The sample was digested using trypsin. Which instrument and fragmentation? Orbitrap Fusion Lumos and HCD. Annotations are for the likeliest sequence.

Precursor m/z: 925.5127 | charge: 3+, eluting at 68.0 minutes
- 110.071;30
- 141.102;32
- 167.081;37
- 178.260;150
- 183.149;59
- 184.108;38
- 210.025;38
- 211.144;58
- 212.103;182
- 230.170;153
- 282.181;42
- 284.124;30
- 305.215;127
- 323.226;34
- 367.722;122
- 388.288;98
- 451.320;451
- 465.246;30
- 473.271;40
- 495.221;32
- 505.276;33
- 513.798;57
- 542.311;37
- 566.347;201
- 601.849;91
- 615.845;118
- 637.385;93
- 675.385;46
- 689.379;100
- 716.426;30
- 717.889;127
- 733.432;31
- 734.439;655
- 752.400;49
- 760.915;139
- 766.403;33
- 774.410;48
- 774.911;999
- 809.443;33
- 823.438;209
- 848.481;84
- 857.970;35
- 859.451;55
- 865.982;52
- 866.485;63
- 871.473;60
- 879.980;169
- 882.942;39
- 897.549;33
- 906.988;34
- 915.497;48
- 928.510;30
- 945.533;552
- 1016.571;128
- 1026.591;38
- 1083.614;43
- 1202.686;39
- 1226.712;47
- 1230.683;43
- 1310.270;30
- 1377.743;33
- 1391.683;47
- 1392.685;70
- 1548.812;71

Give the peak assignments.
m/z 451.32: y1
m/z 566.35: y2
m/z 637.39: y3
m/z 734.44: y4
m/z 367.72: y4 2+
m/z 848.48: y5
m/z 945.53: y6
m/z 473.27: y6 2+
m/z 1016.57: y7
m/z 1226.71: y9
m/z 465.25: b1
m/z 897.55: b2
m/z 1026.59: b3
m/z 513.80: b3 2+
m/z 1083.61: b4
m/z 542.31: b4 2+
m/z 1230.68: b5
m/z 615.85: b5 2+
m/z 1377.74: b6
m/z 689.38: b6 2+
m/z 717.89: b7 2+
m/z 1548.81: b8
m/z 774.91: b8 2+
m/z 823.44: b9 2+
m/z 879.98: b10 2+
m/z 915.50: b11 2+
m/z 716.43: y4-H2O
m/z 928.51: y6-NH3
m/z 766.40: b8-NH3 2+
m/z 871.47: b10-NH3 2+
m/z 906.99: b11-NH3 2+
m/z 1202.69: a5
m/z 183.15: PL-CO internal
m/z 184.11: NP-CO internal
m/z 211.14: PL internal
m/z 212.10: NP internal
m/z 282.18: PLA internal
m/z 284.12: PAD internal
m/z 495.22: PNPAD internal
m/z 305.22: whole tag

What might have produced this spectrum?
(+304.21)-C(+57.02)K(+304.21)EGFFGNPLAPNPADK(+304.21)
Match confidence: secure, 99%
Next best: nothing close

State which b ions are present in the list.
b1, b2, b3, b4, b5, b6, b7, b8, b9, b10 and b11.

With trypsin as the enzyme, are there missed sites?
Count: 1. Location: after K2.

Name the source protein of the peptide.
Laminin subunit gamma-1 (Lamc1, P02468), residues 862 to 878.

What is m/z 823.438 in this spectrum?
Ion: b9 2+. m/z: 823.438. Corresponds to the first 9 residues (CKEGFFGNP), charge 2+.